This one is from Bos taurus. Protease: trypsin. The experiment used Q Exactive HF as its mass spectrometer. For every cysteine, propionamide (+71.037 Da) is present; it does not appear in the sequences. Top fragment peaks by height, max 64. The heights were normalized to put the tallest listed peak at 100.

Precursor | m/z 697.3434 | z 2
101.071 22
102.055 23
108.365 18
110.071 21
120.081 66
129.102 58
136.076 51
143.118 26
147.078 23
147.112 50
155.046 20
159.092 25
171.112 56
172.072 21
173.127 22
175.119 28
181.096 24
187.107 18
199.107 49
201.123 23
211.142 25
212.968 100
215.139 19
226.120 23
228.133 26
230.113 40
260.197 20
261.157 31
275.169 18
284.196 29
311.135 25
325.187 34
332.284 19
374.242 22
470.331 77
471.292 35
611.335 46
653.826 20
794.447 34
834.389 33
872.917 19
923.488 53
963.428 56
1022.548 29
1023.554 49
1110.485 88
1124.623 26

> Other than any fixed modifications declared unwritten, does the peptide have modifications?
No, none.

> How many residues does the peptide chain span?
It has 13 residues.

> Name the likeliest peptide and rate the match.
LGIFEDTEDVAGK
Match probability: 99%

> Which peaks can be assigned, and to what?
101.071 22 unknown
102.055 23 imm(E)
108.365 18 unknown
110.071 21 unknown
120.081 66 imm(F)
129.102 58 y1-H2O
136.076 51 unknown
143.118 26 a2
147.078 23 unknown
147.112 50 y1
155.046 20 unknown
159.092 25 unknown
171.112 56 b2
172.072 21 unknown
173.127 22 unknown
175.119 28 unknown
181.096 24 unknown
187.107 18 y2-NH3
199.107 49 unknown
201.123 23 unknown
211.142 25 unknown
212.968 100 unknown
215.139 19 unknown
226.120 23 unknown
228.133 26 internal VAG
230.113 40 unknown
260.197 20 unknown
261.157 31 unknown
275.169 18 y3
284.196 29 b3
311.135 25 unknown
325.187 34 unknown
332.284 19 unknown
374.242 22 y4
470.331 77 unknown
471.292 35 unknown
611.335 46 unknown
653.826 20 unknown
794.447 34 unknown
834.389 33 y8
872.917 19 unknown
923.488 53 unknown
963.428 56 y9
1022.548 29 unknown
1023.554 49 unknown
1110.485 88 y10
1124.623 26 unknown

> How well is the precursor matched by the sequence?
Expected m/z 697.3459; deviation -3.6 ppm.

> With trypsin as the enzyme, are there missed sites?
No site was missed.